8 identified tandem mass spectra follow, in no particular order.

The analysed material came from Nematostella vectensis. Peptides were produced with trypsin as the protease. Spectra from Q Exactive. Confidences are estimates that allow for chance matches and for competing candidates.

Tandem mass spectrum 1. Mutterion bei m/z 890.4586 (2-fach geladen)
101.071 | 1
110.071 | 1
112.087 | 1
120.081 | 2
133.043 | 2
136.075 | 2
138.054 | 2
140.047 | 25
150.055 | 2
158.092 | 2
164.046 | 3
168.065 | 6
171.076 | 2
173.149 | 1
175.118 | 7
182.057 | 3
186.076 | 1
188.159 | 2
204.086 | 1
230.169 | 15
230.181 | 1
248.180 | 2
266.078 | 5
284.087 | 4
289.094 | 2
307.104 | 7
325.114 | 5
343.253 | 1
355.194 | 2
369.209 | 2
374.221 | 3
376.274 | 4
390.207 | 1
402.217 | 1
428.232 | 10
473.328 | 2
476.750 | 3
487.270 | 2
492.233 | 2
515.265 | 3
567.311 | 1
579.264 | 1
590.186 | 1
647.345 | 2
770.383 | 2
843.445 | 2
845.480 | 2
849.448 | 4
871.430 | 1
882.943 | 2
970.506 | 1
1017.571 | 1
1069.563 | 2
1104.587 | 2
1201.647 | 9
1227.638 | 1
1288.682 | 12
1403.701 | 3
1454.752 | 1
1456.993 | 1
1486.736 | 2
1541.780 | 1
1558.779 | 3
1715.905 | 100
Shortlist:
1) [TMT6plex]-M[Oxidation]DSPSATVVSAVQSR [0.90]
Annotation:
101.071 | 1 [immonium Q]
110.071 | 1 [unassigned]
112.087 | 1 [immonium R-NH3]
120.081 | 2 [unassigned]
133.043 | 2 [unassigned]
136.075 | 2 [unassigned]
138.054 | 2 [unassigned]
140.047 | 25 [unassigned]
150.055 | 2 [unassigned]
158.092 | 2 [y1-NH3]
164.046 | 3 [unassigned]
168.065 | 6 [unassigned]
171.076 | 2 [unassigned]
173.149 | 1 [unassigned]
175.118 | 7 [y1]
182.057 | 3 [unassigned]
186.076 | 1 [unassigned]
188.159 | 2 [unassigned]
204.086 | 1 [unassigned]
230.169 | 15 [whole tag]
230.181 | 1 [unassigned]
248.180 | 2 [unassigned]
266.078 | 5 [unassigned]
284.087 | 4 [unassigned]
289.094 | 2 [unassigned]
307.104 | 7 [unassigned]
325.114 | 5 [unassigned]
343.253 | 1 [unassigned]
355.194 | 2 [unassigned]
369.209 | 2 [unassigned]
374.221 | 3 [unassigned]
376.274 | 4 [unassigned]
390.207 | 1 [y3]
402.217 | 1 [unassigned]
428.232 | 10 [b2-CH4SO]
473.328 | 2 [unassigned]
476.750 | 3 [unassigned]
487.270 | 2 [unassigned]
492.233 | 2 [b2]
515.265 | 3 [b3-CH4SO]
567.311 | 1 [unassigned]
579.264 | 1 [b3]
590.186 | 1 [unassigned]
647.345 | 2 [y6]
770.383 | 2 [b6-CH4SO]
843.445 | 2 [unassigned]
845.480 | 2 [y8]
849.448 | 4 [unassigned]
871.430 | 1 [b7-CH4SO]
882.943 | 2 [unassigned]
970.506 | 1 [b8-CH4SO]
1017.571 | 1 [y10]
1069.563 | 2 [b9-CH4SO]
1104.587 | 2 [y11]
1201.647 | 9 [y12]
1227.638 | 1 [b11-CH4SO]
1288.682 | 12 [y13]
1403.701 | 3 [y14]
1454.752 | 1 [unassigned]
1456.993 | 1 [unassigned]
1486.736 | 2 [unassigned]
1541.780 | 1 [unassigned]
1558.779 | 3 [unassigned]
1715.905 | 100 [unassigned]

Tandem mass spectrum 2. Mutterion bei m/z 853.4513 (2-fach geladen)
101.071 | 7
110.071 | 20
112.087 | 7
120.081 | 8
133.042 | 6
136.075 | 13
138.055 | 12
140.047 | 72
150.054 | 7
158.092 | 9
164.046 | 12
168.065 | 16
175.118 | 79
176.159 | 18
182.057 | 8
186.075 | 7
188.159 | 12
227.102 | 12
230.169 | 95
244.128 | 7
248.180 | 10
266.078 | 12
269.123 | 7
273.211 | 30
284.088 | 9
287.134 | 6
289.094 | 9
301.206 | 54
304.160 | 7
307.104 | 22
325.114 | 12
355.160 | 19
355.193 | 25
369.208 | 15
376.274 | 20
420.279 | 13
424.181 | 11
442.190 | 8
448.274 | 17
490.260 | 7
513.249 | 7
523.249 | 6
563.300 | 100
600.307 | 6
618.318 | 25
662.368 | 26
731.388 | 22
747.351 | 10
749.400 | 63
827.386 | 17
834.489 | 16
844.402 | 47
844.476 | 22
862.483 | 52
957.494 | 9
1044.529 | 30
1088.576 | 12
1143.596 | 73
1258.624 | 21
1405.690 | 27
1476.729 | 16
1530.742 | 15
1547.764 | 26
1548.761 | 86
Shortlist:
1) [TMT6plex]-AFDVSIPEQSVER [0.99]
Annotation:
101.071 | 7 [immonium Q]
110.071 | 20 [unassigned]
112.087 | 7 [immonium R-NH3]
120.081 | 8 [immonium F]
133.042 | 6 [unassigned]
136.075 | 13 [unassigned]
138.055 | 12 [unassigned]
140.047 | 72 [unassigned]
150.054 | 7 [unassigned]
158.092 | 9 [y1-NH3]
164.046 | 12 [unassigned]
168.065 | 16 [unassigned]
175.118 | 79 [y1]
176.159 | 18 [unassigned]
182.057 | 8 [unassigned]
186.075 | 7 [unassigned]
188.159 | 12 [unassigned]
227.102 | 12 [internal-PE]
230.169 | 95 [whole tag]
244.128 | 7 [unassigned]
248.180 | 10 [unassigned]
266.078 | 12 [unassigned]
269.123 | 7 [unassigned]
273.211 | 30 [a1]
284.088 | 9 [unassigned]
287.134 | 6 [y2-NH3]
289.094 | 9 [unassigned]
301.206 | 54 [b1]
304.160 | 7 [y2]
307.104 | 22 [unassigned]
325.114 | 12 [unassigned]
355.160 | 19 [internal-PEQ]
355.193 | 25 [unassigned]
369.208 | 15 [unassigned]
376.274 | 20 [unassigned]
420.279 | 13 [a2]
424.181 | 11 [unassigned]
442.190 | 8 [internal-PEQS]
448.274 | 17 [b2]
490.260 | 7 [y4]
513.249 | 7 [unassigned]
523.249 | 6 [unassigned]
563.300 | 100 [b3]
600.307 | 6 [y5-H2O]
618.318 | 25 [y5]
662.368 | 26 [b4]
731.388 | 22 [b5-H2O]
747.351 | 10 [unassigned]
749.400 | 63 [b5]
827.386 | 17 [y7-NH3]
834.489 | 16 [a6]
844.402 | 47 [unassigned]
844.476 | 22 [b6-H2O]
862.483 | 52 [b6]
957.494 | 9 [y8]
1044.529 | 30 [y9]
1088.576 | 12 [b8]
1143.596 | 73 [y10]
1258.624 | 21 [y11]
1405.690 | 27 [y12]
1476.729 | 16 [unassigned]
1530.742 | 15 [unassigned]
1547.764 | 26 [unassigned]
1548.761 | 86 [unassigned]

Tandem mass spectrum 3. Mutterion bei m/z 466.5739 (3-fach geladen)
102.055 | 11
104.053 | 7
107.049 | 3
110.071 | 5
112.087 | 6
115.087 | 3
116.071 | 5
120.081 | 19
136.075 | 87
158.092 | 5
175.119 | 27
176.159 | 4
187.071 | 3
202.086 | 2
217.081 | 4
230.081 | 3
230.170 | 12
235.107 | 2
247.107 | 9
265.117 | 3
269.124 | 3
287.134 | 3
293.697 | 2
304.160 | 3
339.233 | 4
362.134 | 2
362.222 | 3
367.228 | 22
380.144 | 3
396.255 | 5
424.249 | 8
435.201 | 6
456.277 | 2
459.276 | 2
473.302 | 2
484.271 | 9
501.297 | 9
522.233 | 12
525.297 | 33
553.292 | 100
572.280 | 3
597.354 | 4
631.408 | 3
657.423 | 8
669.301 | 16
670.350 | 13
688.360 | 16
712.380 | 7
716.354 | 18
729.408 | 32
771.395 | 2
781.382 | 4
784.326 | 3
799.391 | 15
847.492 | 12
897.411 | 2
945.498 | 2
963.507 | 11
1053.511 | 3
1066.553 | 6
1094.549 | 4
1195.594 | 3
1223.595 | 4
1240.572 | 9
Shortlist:
1) [TMT6plex]-DRLDFSMER [0.99]
Annotation:
102.055 | 11 [immonium E]
104.053 | 7 [immonium M]
107.049 | 3 [unassigned]
110.071 | 5 [unassigned]
112.087 | 6 [immonium R-NH3]
115.087 | 3 [unassigned]
116.071 | 5 [unassigned]
120.081 | 19 [immonium F]
136.075 | 87 [unassigned]
158.092 | 5 [y1-NH3]
175.119 | 27 [y1]
176.159 | 4 [unassigned]
187.071 | 3 [unassigned]
202.086 | 2 [unassigned]
217.081 | 4 [unassigned]
230.081 | 3 [unassigned]
230.170 | 12 [whole tag]
235.107 | 2 [unassigned]
247.107 | 9 [unassigned]
265.117 | 3 [unassigned]
269.124 | 3 [unassigned]
287.134 | 3 [y2-NH3]
293.697 | 2 [unassigned]
304.160 | 3 [y2]
339.233 | 4 [unassigned]
362.134 | 2 [unassigned]
362.222 | 3 [unassigned]
367.228 | 22 [unassigned]
380.144 | 3 [unassigned]
396.255 | 5 [unassigned]
424.249 | 8 [unassigned]
435.201 | 6 [y3]
456.277 | 2 [unassigned]
459.276 | 2 [unassigned]
473.302 | 2 [a2]
484.271 | 9 [b2-NH3]
501.297 | 9 [b2]
522.233 | 12 [y4]
525.297 | 33 [unassigned]
553.292 | 100 [unassigned]
572.280 | 3 [unassigned]
597.354 | 4 [b3-NH3]
631.408 | 3 [unassigned]
657.423 | 8 [unassigned]
669.301 | 16 [y5]
670.350 | 13 [unassigned]
688.360 | 16 [unassigned]
712.380 | 7 [b4-NH3]
716.354 | 18 [unassigned]
729.408 | 32 [b4]
771.395 | 2 [unassigned]
781.382 | 4 [unassigned]
784.326 | 3 [y6]
799.391 | 15 [unassigned]
847.492 | 12 [unassigned]
897.411 | 2 [y7]
945.498 | 2 [b6-H2O]
963.507 | 11 [b6]
1053.511 | 3 [y8]
1066.553 | 6 [a7]
1094.549 | 4 [b7]
1195.594 | 3 [a8]
1223.595 | 4 [b8]
1240.572 | 9 [unassigned]

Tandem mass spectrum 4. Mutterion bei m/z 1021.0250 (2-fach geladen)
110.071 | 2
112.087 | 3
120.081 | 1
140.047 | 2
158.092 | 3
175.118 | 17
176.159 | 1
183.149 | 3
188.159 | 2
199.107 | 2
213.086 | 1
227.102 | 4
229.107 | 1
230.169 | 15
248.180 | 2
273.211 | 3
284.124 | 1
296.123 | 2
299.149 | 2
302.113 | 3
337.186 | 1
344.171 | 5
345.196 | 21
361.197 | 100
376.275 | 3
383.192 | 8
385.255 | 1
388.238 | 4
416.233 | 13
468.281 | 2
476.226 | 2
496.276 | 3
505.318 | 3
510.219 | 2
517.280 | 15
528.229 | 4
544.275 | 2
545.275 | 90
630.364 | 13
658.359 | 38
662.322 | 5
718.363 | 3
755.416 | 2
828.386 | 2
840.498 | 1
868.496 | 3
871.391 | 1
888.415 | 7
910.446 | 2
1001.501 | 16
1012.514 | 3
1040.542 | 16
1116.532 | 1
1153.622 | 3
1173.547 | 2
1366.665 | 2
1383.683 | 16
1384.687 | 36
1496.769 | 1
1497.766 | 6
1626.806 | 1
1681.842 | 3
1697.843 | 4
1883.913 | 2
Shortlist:
1) [TMT6plex]-DAEIPLGDIPESVDWR [0.99]
Annotation:
110.071 | 2 [unassigned]
112.087 | 3 [immonium R-NH3]
120.081 | 1 [unassigned]
140.047 | 2 [unassigned]
158.092 | 3 [y1-NH3]
175.118 | 17 [y1]
176.159 | 1 [unassigned]
183.149 | 3 [unassigned]
188.159 | 2 [unassigned]
199.107 | 2 [internal-PE-CO]
213.086 | 1 [unassigned]
227.102 | 4 [internal-PE]
229.107 | 1 [unassigned]
230.169 | 15 [whole tag]
248.180 | 2 [unassigned]
273.211 | 3 [unassigned]
284.124 | 1 [unassigned]
296.123 | 2 [unassigned]
299.149 | 2 [unassigned]
302.113 | 3 [internal-DW]
337.186 | 1 [unassigned]
344.171 | 5 [y2-NH3]
345.196 | 21 [b1]
361.197 | 100 [y2]
376.275 | 3 [unassigned]
383.192 | 8 [internal-PLGD]
385.255 | 1 [unassigned]
388.238 | 4 [a2]
416.233 | 13 [b2]
468.281 | 2 [unassigned]
476.226 | 2 [y3]
496.276 | 3 [internal-PLGDI]
505.318 | 3 [unassigned]
510.219 | 2 [unassigned]
517.280 | 15 [a3]
528.229 | 4 [internal-PESVD]
544.275 | 2 [unassigned]
545.275 | 90 [b3]
630.364 | 13 [a4]
658.359 | 38 [b4]
662.322 | 5 [y5]
718.363 | 3 [unassigned]
755.416 | 2 [b5]
828.386 | 2 [unassigned]
840.498 | 1 [a6]
868.496 | 3 [b6]
871.391 | 1 [y7-NH3]
888.415 | 7 [y7]
910.446 | 2 [unassigned]
1001.501 | 16 [y8]
1012.514 | 3 [p-NH3^2]
1040.542 | 16 [b8]
1116.532 | 1 [y9]
1153.622 | 3 [b9]
1173.547 | 2 [y10]
1366.665 | 2 [y12-NH3]
1383.683 | 16 [y12]
1384.687 | 36 [unassigned]
1496.769 | 1 [y13]
1497.766 | 6 [unassigned]
1626.806 | 1 [unassigned]
1681.842 | 3 [unassigned]
1697.843 | 4 [unassigned]
1883.913 | 2 [unassigned]

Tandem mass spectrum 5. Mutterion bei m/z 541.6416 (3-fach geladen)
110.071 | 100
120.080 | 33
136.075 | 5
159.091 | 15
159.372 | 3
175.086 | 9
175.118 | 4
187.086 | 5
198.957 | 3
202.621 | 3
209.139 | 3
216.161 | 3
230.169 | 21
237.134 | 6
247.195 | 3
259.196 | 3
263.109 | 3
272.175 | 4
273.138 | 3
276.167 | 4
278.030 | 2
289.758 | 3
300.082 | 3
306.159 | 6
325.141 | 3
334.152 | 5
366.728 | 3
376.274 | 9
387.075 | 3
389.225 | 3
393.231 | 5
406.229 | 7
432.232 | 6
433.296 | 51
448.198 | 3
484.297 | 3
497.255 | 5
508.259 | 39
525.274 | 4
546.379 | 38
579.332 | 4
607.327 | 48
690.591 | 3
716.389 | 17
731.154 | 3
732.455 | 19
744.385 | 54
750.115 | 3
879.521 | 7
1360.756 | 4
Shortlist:
1) [TMT6plex]-YDVHFWIGK[TMT6plex] [0.99]
Annotation:
110.071 | 100 [immonium H]
120.080 | 33 [immonium F]
136.075 | 5 [immonium Y]
159.091 | 15 [immonium W]
159.372 | 3 [unassigned]
175.086 | 9 [unassigned]
175.118 | 4 [unassigned]
187.086 | 5 [unassigned]
198.957 | 3 [unassigned]
202.621 | 3 [unassigned]
209.139 | 3 [internal-VH-CO]
216.161 | 3 [unassigned]
230.169 | 21 [whole tag]
237.134 | 6 [internal-VH]
247.195 | 3 [unassigned]
259.196 | 3 [unassigned]
263.109 | 3 [unassigned]
272.175 | 4 [unassigned]
273.138 | 3 [unassigned]
276.167 | 4 [unassigned]
278.030 | 2 [unassigned]
289.758 | 3 [unassigned]
300.082 | 3 [unassigned]
306.159 | 6 [internal-FW-CO]
325.141 | 3 [unassigned]
334.152 | 5 [internal-FW]
366.728 | 3 [y4^2]
376.274 | 9 [y1]
387.075 | 3 [unassigned]
389.225 | 3 [unassigned]
393.231 | 5 [b1]
406.229 | 7 [unassigned]
432.232 | 6 [unassigned]
433.296 | 51 [y2]
448.198 | 3 [unassigned]
484.297 | 3 [unassigned]
497.255 | 5 [unassigned]
508.259 | 39 [b2]
525.274 | 4 [unassigned]
546.379 | 38 [y3]
579.332 | 4 [a3]
607.327 | 48 [b3]
690.591 | 3 [unassigned]
716.389 | 17 [a4]
731.154 | 3 [unassigned]
732.455 | 19 [y4]
744.385 | 54 [b4]
750.115 | 3 [unassigned]
879.521 | 7 [y5]
1360.756 | 4 [unassigned]

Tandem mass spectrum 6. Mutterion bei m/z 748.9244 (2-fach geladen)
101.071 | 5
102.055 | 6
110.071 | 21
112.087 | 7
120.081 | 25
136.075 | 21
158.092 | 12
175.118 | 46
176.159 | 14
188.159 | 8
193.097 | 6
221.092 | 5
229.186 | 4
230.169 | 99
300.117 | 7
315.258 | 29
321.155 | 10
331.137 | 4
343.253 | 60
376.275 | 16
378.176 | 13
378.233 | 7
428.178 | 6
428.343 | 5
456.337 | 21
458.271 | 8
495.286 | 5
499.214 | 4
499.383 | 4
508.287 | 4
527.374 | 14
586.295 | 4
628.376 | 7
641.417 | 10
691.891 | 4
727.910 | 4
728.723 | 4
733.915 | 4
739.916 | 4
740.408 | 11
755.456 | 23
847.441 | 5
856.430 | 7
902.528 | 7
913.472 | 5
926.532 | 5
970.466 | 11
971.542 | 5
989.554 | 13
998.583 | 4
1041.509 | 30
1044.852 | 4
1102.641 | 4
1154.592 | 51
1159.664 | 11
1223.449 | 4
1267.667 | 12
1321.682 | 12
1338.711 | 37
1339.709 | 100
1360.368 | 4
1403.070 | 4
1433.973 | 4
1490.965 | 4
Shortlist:
1) [TMT6plex]-LIANNFSLGYR [0.99]
Annotation:
101.071 | 5 [unassigned]
102.055 | 6 [unassigned]
110.071 | 21 [unassigned]
112.087 | 7 [immonium R-NH3]
120.081 | 25 [immonium F]
136.075 | 21 [immonium Y]
158.092 | 12 [y1-NH3]
175.118 | 46 [y1]
176.159 | 14 [unassigned]
188.159 | 8 [unassigned]
193.097 | 6 [internal-GY-CO]
221.092 | 5 [internal-GY]
229.186 | 4 [unassigned]
230.169 | 99 [whole tag]
300.117 | 7 [unassigned]
315.258 | 29 [a1]
321.155 | 10 [y2-NH3]
331.137 | 4 [unassigned]
343.253 | 60 [b1]
376.275 | 16 [unassigned]
378.176 | 13 [y3-NH3]
378.233 | 7 [unassigned]
428.178 | 6 [unassigned]
428.343 | 5 [a2]
456.337 | 21 [b2]
458.271 | 8 [unassigned]
495.286 | 5 [unassigned]
499.214 | 4 [unassigned]
499.383 | 4 [a3]
508.287 | 4 [y4]
527.374 | 14 [b3]
586.295 | 4 [unassigned]
628.376 | 7 [unassigned]
641.417 | 10 [b4]
691.891 | 4 [unassigned]
727.910 | 4 [unassigned]
728.723 | 4 [unassigned]
733.915 | 4 [unassigned]
739.916 | 4 [p-H2O^2]
740.408 | 11 [p-NH3^2]
755.456 | 23 [b5]
847.441 | 5 [unassigned]
856.430 | 7 [y7]
902.528 | 7 [b6]
913.472 | 5 [unassigned]
926.532 | 5 [unassigned]
970.466 | 11 [y8]
971.542 | 5 [b7-H2O]
989.554 | 13 [b7]
998.583 | 4 [unassigned]
1041.509 | 30 [y9]
1044.852 | 4 [unassigned]
1102.641 | 4 [b8]
1154.592 | 51 [y10]
1159.664 | 11 [b9]
1223.449 | 4 [unassigned]
1267.667 | 12 [unassigned]
1321.682 | 12 [unassigned]
1338.711 | 37 [unassigned]
1339.709 | 100 [unassigned]
1360.368 | 4 [unassigned]
1403.070 | 4 [unassigned]
1433.973 | 4 [unassigned]
1490.965 | 4 [unassigned]

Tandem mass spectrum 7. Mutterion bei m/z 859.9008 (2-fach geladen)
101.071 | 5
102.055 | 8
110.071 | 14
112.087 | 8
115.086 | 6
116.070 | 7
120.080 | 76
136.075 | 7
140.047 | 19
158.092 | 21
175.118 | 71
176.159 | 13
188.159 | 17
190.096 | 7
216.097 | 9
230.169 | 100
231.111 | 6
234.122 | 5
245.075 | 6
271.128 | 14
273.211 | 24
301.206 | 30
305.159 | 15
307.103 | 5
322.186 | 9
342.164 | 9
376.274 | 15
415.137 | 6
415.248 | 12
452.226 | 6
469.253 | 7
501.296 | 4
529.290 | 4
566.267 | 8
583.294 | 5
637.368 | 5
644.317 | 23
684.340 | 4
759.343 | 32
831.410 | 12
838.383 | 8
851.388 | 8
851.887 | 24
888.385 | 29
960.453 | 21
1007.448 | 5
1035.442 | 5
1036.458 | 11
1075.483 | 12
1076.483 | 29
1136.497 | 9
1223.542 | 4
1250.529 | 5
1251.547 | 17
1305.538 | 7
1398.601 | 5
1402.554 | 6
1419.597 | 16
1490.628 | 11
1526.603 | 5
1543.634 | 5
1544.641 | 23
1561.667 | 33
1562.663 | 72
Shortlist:
1) [TMT6plex]-ANNDDEFTNFFR [0.99]
Annotation:
101.071 | 5 [unassigned]
102.055 | 8 [immonium E]
110.071 | 14 [unassigned]
112.087 | 8 [immonium R-NH3]
115.086 | 6 [unassigned]
116.070 | 7 [unassigned]
120.080 | 76 [immonium F]
136.075 | 7 [unassigned]
140.047 | 19 [unassigned]
158.092 | 21 [y1-NH3]
175.118 | 71 [y1]
176.159 | 13 [unassigned]
188.159 | 17 [unassigned]
190.096 | 7 [unassigned]
216.097 | 9 [internal-TN]
230.169 | 100 [whole tag]
231.111 | 6 [unassigned]
234.122 | 5 [unassigned]
245.075 | 6 [internal-DE]
271.128 | 14 [unassigned]
273.211 | 24 [a1]
301.206 | 30 [b1]
305.159 | 15 [y2-NH3]
307.103 | 5 [unassigned]
322.186 | 9 [y2]
342.164 | 9 [unassigned]
376.274 | 15 [unassigned]
415.137 | 6 [unassigned]
415.248 | 12 [b2]
452.226 | 6 [y3-NH3]
469.253 | 7 [y3]
501.296 | 4 [a3]
529.290 | 4 [b3]
566.267 | 8 [y4-NH3]
583.294 | 5 [y4]
637.368 | 5 [unassigned]
644.317 | 23 [b4]
684.340 | 4 [y5]
759.343 | 32 [b5]
831.410 | 12 [y6]
838.383 | 8 [unassigned]
851.388 | 8 [p-NH3^2]
851.887 | 24 [unassigned]
888.385 | 29 [b6]
960.453 | 21 [y7]
1007.448 | 5 [unassigned]
1035.442 | 5 [unassigned]
1036.458 | 11 [unassigned]
1075.483 | 12 [y8]
1076.483 | 29 [unassigned]
1136.497 | 9 [b8]
1223.542 | 4 [unassigned]
1250.529 | 5 [unassigned]
1251.547 | 17 [unassigned]
1305.538 | 7 [unassigned]
1398.601 | 5 [unassigned]
1402.554 | 6 [unassigned]
1419.597 | 16 [unassigned]
1490.628 | 11 [unassigned]
1526.603 | 5 [unassigned]
1543.634 | 5 [unassigned]
1544.641 | 23 [unassigned]
1561.667 | 33 [unassigned]
1562.663 | 72 [unassigned]

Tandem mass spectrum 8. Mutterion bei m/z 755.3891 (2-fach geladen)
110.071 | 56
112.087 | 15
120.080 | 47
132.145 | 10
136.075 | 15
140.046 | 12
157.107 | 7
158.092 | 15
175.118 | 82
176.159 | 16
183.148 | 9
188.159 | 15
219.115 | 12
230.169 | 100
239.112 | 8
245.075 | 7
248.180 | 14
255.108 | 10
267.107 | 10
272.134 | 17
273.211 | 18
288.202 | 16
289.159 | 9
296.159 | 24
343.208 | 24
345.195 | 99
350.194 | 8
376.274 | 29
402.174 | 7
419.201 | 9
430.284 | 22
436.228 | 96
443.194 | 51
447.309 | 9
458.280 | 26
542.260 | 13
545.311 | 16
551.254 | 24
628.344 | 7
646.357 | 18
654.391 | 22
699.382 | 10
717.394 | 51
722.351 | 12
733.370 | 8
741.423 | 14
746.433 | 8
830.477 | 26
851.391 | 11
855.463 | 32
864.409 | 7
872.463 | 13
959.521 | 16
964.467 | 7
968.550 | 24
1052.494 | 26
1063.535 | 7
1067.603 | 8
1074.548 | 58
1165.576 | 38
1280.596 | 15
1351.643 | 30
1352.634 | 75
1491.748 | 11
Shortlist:
1) [TMT6plex]-DISTAIEDFNR [0.99]
Annotation:
110.071 | 56 [unassigned]
112.087 | 15 [immonium R-NH3]
120.080 | 47 [immonium F]
132.145 | 10 [unassigned]
136.075 | 15 [unassigned]
140.046 | 12 [unassigned]
157.107 | 7 [y1-H2O]
158.092 | 15 [y1-NH3]
175.118 | 82 [y1]
176.159 | 16 [unassigned]
183.148 | 9 [unassigned]
188.159 | 15 [unassigned]
219.115 | 12 [unassigned]
230.169 | 100 [whole tag]
239.112 | 8 [unassigned]
245.075 | 7 [internal-ED]
248.180 | 14 [unassigned]
255.108 | 10 [unassigned]
267.107 | 10 [unassigned]
272.134 | 17 [y2-NH3]
273.211 | 18 [unassigned]
288.202 | 16 [unassigned]
289.159 | 9 [y2]
296.159 | 24 [unassigned]
343.208 | 24 [unassigned]
345.195 | 99 [b1]
350.194 | 8 [unassigned]
376.274 | 29 [unassigned]
402.174 | 7 [unassigned]
419.201 | 9 [y3-NH3]
430.284 | 22 [a2]
436.228 | 96 [y3]
443.194 | 51 [unassigned]
447.309 | 9 [unassigned]
458.280 | 26 [b2]
542.260 | 13 [unassigned]
545.311 | 16 [b3]
551.254 | 24 [y4]
628.344 | 7 [b4-H2O]
646.357 | 18 [b4]
654.391 | 22 [unassigned]
699.382 | 10 [b5-H2O]
717.394 | 51 [b5]
722.351 | 12 [unassigned]
733.370 | 8 [unassigned]
741.423 | 14 [unassigned]
746.433 | 8 [unassigned]
830.477 | 26 [b6]
851.391 | 11 [unassigned]
855.463 | 32 [unassigned]
864.409 | 7 [y7]
872.463 | 13 [unassigned]
959.521 | 16 [b7]
964.467 | 7 [unassigned]
968.550 | 24 [unassigned]
1052.494 | 26 [y9]
1063.535 | 7 [unassigned]
1067.603 | 8 [unassigned]
1074.548 | 58 [b8]
1165.576 | 38 [y10]
1280.596 | 15 [unassigned]
1351.643 | 30 [unassigned]
1352.634 | 75 [unassigned]
1491.748 | 11 [unassigned]